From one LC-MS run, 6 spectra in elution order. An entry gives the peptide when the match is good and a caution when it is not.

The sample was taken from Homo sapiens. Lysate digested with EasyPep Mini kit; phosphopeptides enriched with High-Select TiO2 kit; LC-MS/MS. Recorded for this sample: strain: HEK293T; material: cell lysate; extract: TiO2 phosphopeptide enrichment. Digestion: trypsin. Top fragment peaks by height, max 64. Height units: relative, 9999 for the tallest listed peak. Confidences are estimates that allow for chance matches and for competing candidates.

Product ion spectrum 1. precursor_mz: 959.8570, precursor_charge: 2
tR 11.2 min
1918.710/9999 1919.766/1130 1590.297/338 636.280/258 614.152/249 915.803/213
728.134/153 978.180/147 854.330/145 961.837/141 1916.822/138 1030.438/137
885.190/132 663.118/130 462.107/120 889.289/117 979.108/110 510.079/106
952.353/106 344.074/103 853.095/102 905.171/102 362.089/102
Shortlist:
1. VNNASY[Phospho]C[Carbamidomethyl]PHC[Carbamidomethyl]GEESSK: 0.45
2. VNNAS[Phospho]YC[Carbamidomethyl]PHC[Carbamidomethyl]GEESSK: 0.10
Too few site-determining ions to place the modification firmly.
Peak annotations, assuming the first: [(636.280, "y6"), (889.289, "b7"), (1030.438, "y9"), (1918.710, "precursor")]

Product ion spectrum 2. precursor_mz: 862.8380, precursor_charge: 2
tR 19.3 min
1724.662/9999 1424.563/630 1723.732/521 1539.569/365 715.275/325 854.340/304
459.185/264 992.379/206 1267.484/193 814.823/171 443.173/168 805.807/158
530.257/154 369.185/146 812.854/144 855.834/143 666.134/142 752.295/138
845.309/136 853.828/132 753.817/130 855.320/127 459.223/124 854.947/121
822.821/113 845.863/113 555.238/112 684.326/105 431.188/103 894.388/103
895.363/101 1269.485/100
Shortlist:
1. NADGTIC[Carbamidomethyl]YDSTHY[Phospho]K: 0.55
2. NADGTIC[Carbamidomethyl]YDS[Phospho]THYK: 0.20
3. NADGTIC[Carbamidomethyl]YDST[Phospho]HYK: 0.10
Too few site-determining ions to place the modification firmly.
Peak annotations, assuming the first: [(431.188, "a5"), (459.185, "b5"), (555.238, "b6-NH3"), (715.275, "y5"), (805.807, "y13++"), (853.828, "precursor-H2O++"), (895.363, "b8"), (992.379, "b9-H2O"), (1424.563, "y11"), (1539.569, "y12"), (1724.662, "precursor")]

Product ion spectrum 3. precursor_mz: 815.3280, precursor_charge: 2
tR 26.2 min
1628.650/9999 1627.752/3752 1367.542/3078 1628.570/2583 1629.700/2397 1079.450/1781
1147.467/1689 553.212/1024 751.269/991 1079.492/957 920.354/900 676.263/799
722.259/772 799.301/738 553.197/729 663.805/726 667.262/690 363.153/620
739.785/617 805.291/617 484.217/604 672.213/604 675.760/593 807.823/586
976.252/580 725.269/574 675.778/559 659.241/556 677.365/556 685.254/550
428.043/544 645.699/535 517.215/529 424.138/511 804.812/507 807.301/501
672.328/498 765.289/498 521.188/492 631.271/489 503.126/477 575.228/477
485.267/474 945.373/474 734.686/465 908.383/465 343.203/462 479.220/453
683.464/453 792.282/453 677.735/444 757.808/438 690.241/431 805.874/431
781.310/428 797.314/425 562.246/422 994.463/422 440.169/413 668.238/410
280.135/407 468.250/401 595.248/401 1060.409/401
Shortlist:
1. DFC[Carbamidomethyl]QGNQLNYY[Phospho]K: 0.50
2. DFC[Carbamidomethyl]QGNQLNY[Phospho]YK: 0.40
Too few site-determining ions to place the modification firmly.
Peak annotations, assuming the first: [(553.212, "y3"), (675.760, "y10-NH3++"), (676.263, "y10-NH3++ isotope"), (722.259, "b6"), (757.808, "y11++"), (908.383, "y6"), (945.373, "b8-H2O"), (1060.409, "b9-NH3"), (1079.450, "y8"), (1367.542, "y10")]

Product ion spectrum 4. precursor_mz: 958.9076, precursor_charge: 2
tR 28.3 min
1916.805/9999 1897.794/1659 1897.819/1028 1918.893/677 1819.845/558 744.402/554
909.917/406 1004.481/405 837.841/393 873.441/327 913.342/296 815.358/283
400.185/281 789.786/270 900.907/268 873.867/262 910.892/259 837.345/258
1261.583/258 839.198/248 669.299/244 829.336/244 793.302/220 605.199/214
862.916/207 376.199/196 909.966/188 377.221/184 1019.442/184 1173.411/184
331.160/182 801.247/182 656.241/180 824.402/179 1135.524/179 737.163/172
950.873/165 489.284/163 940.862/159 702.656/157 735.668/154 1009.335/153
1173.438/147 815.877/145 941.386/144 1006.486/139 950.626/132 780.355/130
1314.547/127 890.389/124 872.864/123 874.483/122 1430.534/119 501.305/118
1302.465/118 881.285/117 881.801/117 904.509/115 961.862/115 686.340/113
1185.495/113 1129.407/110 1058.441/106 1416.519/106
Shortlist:
1. ATASS[Phospho]SAQEMEQQLAER: 0.50
2. ATASSS[Phospho]AQEMEQQLAER: 0.35
Too few site-determining ions to place the modification firmly.
Peak annotations, assuming the first: [(331.160, "b4"), (400.185, "b5-H3PO4"), (744.402, "y6"), (815.358, "b9-H3PO4"), (837.345, "y14++"), (837.841, "y14++ isotope"), (872.864, "y15++"), (873.441, "y7"), (909.917, "precursor-H3PO4++"), (1004.481, "y8"), (1173.411, "b11"), (1261.583, "y10"), (1916.805, "precursor")]

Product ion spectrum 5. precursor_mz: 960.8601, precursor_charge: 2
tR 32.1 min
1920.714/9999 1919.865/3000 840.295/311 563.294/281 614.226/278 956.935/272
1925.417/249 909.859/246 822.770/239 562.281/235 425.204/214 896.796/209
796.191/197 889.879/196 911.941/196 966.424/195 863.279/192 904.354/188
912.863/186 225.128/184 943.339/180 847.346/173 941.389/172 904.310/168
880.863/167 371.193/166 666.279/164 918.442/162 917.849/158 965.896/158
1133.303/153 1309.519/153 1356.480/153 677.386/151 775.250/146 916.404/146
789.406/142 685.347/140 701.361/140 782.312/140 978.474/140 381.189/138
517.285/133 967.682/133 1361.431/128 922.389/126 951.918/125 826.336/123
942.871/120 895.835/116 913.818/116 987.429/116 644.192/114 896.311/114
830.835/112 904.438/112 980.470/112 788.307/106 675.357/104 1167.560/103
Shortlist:
1. IQEY[Phospho]C[Carbamidomethyl]Y[Phospho]DNIHFMK: 0.90
Molecular formula: C79H115N19O29P2S2
Share of listed intensity explained: 52%
Peak annotations: [(225.128, "b2-NH3"), (371.193, "b3"), (562.281, "y4"), (614.226, "b4"), (675.357, "y5"), (789.406, "y6"), (840.295, "y11++"), (904.310, "y12++"), (904.438, "y7"), (1920.714, "precursor")]

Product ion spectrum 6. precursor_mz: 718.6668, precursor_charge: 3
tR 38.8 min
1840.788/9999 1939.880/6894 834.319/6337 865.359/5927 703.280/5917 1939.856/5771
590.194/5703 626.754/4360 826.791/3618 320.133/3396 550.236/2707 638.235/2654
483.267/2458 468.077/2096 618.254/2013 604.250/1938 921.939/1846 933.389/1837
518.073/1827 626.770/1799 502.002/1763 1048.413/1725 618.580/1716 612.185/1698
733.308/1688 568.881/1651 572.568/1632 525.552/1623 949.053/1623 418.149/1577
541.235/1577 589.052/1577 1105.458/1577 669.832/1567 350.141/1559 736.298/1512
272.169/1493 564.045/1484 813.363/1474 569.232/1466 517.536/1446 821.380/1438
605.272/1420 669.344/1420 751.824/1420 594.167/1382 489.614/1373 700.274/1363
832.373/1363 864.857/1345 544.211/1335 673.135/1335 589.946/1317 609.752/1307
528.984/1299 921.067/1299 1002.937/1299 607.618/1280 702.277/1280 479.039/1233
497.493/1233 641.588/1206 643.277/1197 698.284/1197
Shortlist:
1. TLVLDFETEGERNS[Phospho]PNPR: 0.85
Molecular formula: C88H141N26O35P
Share of listed intensity explained: 16%
Peak annotations: [(272.169, "y2"), (483.267, "y4"), (609.752, "y10-NH3++"), (733.308, "y12++"), (1840.788, "y15"), (1939.856, "y16")]